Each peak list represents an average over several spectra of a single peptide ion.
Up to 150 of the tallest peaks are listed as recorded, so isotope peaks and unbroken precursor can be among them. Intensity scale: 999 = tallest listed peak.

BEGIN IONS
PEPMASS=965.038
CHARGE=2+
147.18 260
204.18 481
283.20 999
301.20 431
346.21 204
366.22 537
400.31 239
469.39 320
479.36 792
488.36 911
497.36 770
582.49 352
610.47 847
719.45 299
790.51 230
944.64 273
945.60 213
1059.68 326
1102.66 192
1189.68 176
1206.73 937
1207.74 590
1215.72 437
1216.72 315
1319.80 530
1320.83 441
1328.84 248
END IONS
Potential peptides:
#1 IPGGATLIFDTELIAVNGK (secure, 99%)
Formula: C88H145N21O27
Theoretical neutral mass: 1928.0619 Da
Intensity explained: 78%
Bond coverage: 10 of 18
Labelled peaks: 147.18 (y1), 204.18 (y2), 488.36 (y5), 944.64 (y9), 1059.68 (y10), 1206.73 (y11), 1319.80 (y12), 497.36 (b6), 610.47 (b7), 1215.72 (b12), 1328.84 (b13), 301.20 (y3-NH3), 400.31 (y4-NH3), 1189.68 (y11-NH3), 479.36 (b6-H2O), 469.39 (a6), 582.49 (a7), 1207.74 (y11 M+1), 1216.72 (b12 M+1), 1320.83 (y12 M+1)

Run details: Sample species: Zea mays. Frag. method: HCD. MS2 resolution: low (0.5 m/z tolerance).